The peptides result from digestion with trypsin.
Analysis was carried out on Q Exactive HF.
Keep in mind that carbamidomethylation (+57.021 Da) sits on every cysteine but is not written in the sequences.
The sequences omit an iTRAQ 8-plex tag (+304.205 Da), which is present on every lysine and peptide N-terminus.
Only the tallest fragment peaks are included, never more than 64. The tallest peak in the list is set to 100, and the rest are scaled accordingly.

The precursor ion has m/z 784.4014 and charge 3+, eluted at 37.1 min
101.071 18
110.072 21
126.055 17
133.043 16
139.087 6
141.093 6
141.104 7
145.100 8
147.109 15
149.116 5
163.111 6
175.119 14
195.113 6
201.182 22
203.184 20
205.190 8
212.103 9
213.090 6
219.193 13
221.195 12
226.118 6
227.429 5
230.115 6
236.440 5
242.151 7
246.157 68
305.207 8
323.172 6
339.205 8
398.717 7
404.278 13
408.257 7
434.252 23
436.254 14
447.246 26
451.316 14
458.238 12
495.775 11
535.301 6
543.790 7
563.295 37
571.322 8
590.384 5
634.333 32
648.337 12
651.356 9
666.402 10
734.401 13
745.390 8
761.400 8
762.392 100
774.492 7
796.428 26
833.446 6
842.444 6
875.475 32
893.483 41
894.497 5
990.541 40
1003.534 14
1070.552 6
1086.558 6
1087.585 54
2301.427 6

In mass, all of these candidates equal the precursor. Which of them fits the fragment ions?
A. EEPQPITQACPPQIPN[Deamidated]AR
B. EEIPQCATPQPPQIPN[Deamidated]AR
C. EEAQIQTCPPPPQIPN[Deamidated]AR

Answer: C
Series b and y, matched ions: 10 for A, 10 for B and 17 for C.

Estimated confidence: 0.98
Peaks accounted for: {"175.119": "y1", "246.157": "y2", "458.238": "y4", "571.322": "y5", "796.428": "y7", "398.717": "y7(2+)", "893.483": "y8", "447.246": "y8(2+)", "990.541": "y9", "495.775": "y9(2+)", "1087.585": "y10", "434.252": "b1", "563.295": "b2", "634.333": "b3", "762.392": "b4", "875.475": "b5", "1003.534": "b6", "1070.552": "y10-17", "1086.558": "b7-18", "535.301": "a2", "734.401": "a4", "195.113": "int PP", "212.103": "int QT-18", "226.118": "int PQ", "230.115": "int QT", "242.151": "int QI", "323.172": "int PPQ", "339.205": "int PQI", "436.254": "int PPQI", "648.337": "int PPQIPN[Deamidated]", "101.071": "imm(Q)", "133.043": "imm(C(cam))"}